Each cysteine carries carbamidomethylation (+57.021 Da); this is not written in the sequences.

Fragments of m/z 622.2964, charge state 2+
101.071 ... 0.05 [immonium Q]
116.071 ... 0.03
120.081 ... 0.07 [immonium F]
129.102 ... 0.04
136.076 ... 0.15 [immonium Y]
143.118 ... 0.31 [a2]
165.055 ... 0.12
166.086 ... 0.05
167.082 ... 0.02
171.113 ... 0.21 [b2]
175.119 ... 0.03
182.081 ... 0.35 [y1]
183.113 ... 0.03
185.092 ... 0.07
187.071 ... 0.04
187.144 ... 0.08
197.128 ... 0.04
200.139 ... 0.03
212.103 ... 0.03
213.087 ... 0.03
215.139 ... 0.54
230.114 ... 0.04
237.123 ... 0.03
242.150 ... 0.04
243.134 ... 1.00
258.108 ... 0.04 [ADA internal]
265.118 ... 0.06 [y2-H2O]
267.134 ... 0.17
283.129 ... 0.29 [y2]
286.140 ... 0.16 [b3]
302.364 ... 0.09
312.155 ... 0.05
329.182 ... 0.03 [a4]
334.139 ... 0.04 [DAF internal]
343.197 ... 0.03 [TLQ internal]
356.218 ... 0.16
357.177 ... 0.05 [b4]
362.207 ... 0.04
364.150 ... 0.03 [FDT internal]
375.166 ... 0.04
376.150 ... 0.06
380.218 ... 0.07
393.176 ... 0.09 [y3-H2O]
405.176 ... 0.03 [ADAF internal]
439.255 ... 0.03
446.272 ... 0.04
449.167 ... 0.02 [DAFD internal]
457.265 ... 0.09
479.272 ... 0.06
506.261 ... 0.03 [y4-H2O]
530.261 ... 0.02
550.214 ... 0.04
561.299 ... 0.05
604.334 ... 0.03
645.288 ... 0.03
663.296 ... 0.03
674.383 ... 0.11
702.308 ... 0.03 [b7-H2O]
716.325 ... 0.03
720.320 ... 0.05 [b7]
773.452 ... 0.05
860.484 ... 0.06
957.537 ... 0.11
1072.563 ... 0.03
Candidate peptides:
#1 VADAFDTLQTY: 99%
Elemental formula: C56H82N12O20; Explained intensity: 36%; Bonds covered: 6 of 10; Termini: one end was not made by the enzyme; Order taken from the database: V1-A2, F5-T7, L8-Q9

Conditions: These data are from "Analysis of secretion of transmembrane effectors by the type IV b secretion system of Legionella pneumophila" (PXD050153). Sample source (organism): Legionella pneumophila. The enzyme used for digestion was trypsin. Acquisition details: instrument Q Exactive, fragmentation HCD.